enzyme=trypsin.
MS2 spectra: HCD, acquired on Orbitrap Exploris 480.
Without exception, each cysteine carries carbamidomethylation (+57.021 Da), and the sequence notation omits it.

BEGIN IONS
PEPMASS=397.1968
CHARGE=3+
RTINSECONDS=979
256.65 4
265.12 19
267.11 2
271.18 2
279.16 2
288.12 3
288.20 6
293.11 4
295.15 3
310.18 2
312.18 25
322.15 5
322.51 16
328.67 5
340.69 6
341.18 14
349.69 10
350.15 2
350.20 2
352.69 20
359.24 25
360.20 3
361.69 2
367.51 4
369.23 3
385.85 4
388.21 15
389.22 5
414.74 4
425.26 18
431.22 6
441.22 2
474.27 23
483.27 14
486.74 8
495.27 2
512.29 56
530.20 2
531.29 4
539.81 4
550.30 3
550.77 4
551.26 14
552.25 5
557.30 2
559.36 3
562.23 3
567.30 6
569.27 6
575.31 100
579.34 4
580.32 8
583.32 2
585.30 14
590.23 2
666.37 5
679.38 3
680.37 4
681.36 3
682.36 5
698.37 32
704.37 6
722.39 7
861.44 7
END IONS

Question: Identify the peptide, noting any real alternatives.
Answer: AQEYWSIHR
Chance of being right: 99%

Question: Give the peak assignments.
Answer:
y4^2: 256.65
y2-17: 295.15
y2: 312.18
y5-17^2: 341.18
y5^2: 349.69
y3: 425.26
y6^2: 431.22
y7-18^2: 486.74
y4-17: 495.27
y4: 512.29
y8-18^2: 550.77
y8-17^2: 551.26
y5: 698.37
y6: 861.44
Likely interfering peptide: AFTDALR/2 at m/z 397.21, with y2 288.20, y3 359.24, y4 474.27, y5 575.31, y6 722.39